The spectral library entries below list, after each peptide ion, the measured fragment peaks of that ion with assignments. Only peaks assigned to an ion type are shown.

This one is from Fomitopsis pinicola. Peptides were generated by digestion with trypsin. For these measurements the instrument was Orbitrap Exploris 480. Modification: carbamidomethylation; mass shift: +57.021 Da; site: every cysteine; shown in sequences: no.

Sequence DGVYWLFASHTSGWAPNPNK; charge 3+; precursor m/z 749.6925
(1513.712 11) "y14"
(1366.639 13) "y13"
(1295.610 21) "y12"
(1208.585 21) "y11"
(1071.532 43) "y10"
(988.476 21) "y17 2+"
(970.469 45) "y9"
(945.417 14) "b17 2+"
(906.943 22) "y16 2+"
(898.443 10) "y16-NH3 2+"
(883.440 16) "y8"
(813.897 39) "y15 2+"
(757.369 34) "y14 2+"
(683.834 10) "y13 2+"
(648.312 11) "y12 2+"
(640.348 41) "y6"
(621.268 8) "b5"
(604.794 15) "y11 2+"
(595.796 15) "y11-H2O 2+"
(569.303 73) "y5"
(552.274 16) "y5-NH3"
(472.255 16) "y4"
(463.231 13) "int YWL"
(435.189 19) "b4"
(358.209 100) "y3"
(350.151 46) "int YW"
(341.184 19) "y3-NH3"
(322.155 25) "int YW-CO"
(300.173 11) "int WL"
(272.178 18) "int WL-CO"
(272.124 94) "b3"
(261.157 15) "y2"
(244.129 52) "a3"
(212.103 34) "int PN"
(184.108 16) "int PN-CO"
(173.056 30) "b2"
(159.092 42) "Imm-W"
(159.077 10) "int AS"
(147.113 22) "y1"
(145.061 10) "a2"
(136.076 75) "Imm-Y"
(130.086 10) "y1-NH3"
(129.102 35) "y1-H2O"
(120.081 34) "Imm-F"
Confidence: 99%

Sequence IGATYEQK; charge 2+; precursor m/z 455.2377
(796.385 100) "y7"
(739.360 16) "y6"
(668.328 16) "y5"
(567.284 24) "y4"
(386.202 26) "y3-H2O"
(275.173 25) "y2"
(258.146 24) "y2-NH3"
(257.161 28) "y2-H2O"
(230.115 14) "int GAT"
(171.113 48) "b2"
(147.112 29) "y1"
(143.118 19) "a2"
(136.075 38) "Imm-Y"
(130.086 16) "y1-NH3"
(129.102 49) "y1-H2O"
Confidence: 99%

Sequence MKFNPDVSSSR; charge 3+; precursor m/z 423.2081
(747.370 9) "y7"
(733.337 18) "b6"
(650.309 20) "y6"
(535.283 53) "y5"
(521.254 13) "b4"
(517.273 8) "y5-H2O"
(504.228 11) "b4-NH3"
(436.215 100) "y4"
(418.204 8) "y4-H2O"
(374.186 11) "y7 2+"
(349.182 37) "y3"
(262.150 13) "y2"
(260.143 10) "b2"
(245.125 8) "y2-NH3"
(175.119 44) "y1"
(158.092 21) "y1-NH3"
(120.081 30) "Imm-F"
Confidence: 99%